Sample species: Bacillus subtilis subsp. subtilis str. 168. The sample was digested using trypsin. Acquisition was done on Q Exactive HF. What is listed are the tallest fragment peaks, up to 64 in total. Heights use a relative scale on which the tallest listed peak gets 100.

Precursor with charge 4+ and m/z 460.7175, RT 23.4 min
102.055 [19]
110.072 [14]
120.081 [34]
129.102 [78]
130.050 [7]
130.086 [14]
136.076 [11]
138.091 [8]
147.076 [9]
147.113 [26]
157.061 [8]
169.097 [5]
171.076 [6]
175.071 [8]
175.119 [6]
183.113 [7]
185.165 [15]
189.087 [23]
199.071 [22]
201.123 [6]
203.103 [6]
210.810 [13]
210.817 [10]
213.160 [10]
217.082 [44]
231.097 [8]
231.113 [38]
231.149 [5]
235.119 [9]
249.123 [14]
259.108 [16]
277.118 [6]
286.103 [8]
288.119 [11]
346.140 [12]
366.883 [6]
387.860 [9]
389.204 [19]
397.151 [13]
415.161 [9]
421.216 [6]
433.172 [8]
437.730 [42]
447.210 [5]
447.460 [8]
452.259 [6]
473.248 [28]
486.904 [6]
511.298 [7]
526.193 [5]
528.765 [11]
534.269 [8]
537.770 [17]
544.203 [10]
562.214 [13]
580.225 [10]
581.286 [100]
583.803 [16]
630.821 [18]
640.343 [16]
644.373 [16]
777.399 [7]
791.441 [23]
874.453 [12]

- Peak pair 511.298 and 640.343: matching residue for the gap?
  Observed 129.045, residue mass 129.043, matched to glutamate (E).

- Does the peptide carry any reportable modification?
  No, nothing to report.

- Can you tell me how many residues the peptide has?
  The peptide is 16 residues long.

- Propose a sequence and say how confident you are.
  1. EFSSEVSEAPHEHNLK (confidence 99%)

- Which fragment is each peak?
  y1 (147.113) | y4 (511.298) | y5 (640.343) | y6 (777.399) | y6++ (389.204) | y7 (874.453) | y7++ (437.730) | y8++ (473.248) | y9++ (537.770) | y10++ (581.286) | y10+++ (387.860) | y11++ (630.821) | b2 (277.118) | b5 (580.225) | y1-H2O (129.102) | y1-NH3 (130.086) | y9-H2O++ (528.765) | b2-H2O (259.108) | b3-H2O (346.140) | b4-H2O (433.172) | b5-H2O (562.214) | a1 (102.055) | a2 (249.123) | internal SS-CO (147.076) | internal SS-H2O (157.061) | internal AP (169.097) | internal SS (175.071) | internal SE-CO (189.087) | internal SE-H2O (199.071) | internal SE (217.082) | internal PH (235.119) | internal SEA (288.119) | imm H (110.072) | imm F (120.081)

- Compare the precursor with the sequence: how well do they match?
  -1.4 ppm, based on a calculated m/z of 460.7182.

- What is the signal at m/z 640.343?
  Peak at m/z 640.343, assigned y5: the last 5 residues (EHNLK), charge 1+.

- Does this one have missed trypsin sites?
  None.

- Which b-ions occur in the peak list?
  b2 and b5.